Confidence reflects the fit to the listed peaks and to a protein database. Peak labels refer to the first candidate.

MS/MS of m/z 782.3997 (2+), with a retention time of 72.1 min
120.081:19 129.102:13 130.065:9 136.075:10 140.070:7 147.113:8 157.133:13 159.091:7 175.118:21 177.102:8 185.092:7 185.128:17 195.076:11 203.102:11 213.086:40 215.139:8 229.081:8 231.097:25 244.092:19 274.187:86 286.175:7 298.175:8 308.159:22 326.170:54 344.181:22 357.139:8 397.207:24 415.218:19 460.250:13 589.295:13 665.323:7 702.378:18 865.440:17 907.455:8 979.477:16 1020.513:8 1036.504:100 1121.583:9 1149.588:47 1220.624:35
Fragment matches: 175.118 [y1 +R], 274.187 [y2 +V], 460.250 [y4 +AD], 589.295 [y5 +E], 702.378 [y6 +L], 865.440 [y7 +Y], 979.477 [y8 +N], 1036.504 [y9 +G], 1149.588 [y10 +L], 1220.624 [y11 +A], 231.097 [b2 +ET], 344.181 [b3 +I], 415.218 [b4 +A], 213.086 [b2-H2O], 326.170 [b3-H2O], 397.207 [b4-H2O], 203.102 [a2], 157.133 [int. IA-CO], 185.128 [int. IA], 215.139 [int. TI], 286.175 [int. TIA], 136.075 [Y immonium]
Ranked matches:
* ETIALGNYLEADVR | very strong, 99%
Modifications: none
Molecular formula: C68H110N18O24
Matched intensity: 77%
Bond coverage: 11 of 13
Protein: Inactive serine/threonine-protein kinase TEX14 (Tex14, Q7M6U3)
Order not shown by the fragments: E1-T2, A11-D12

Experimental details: Origin (species): Mus musculus. The sample: material: male germ cells; time: round spermatids; fraction: fraction 1. Digestion protease: trypsin. Fragment spectra were generated by HCD and measured on Q Exactive HF.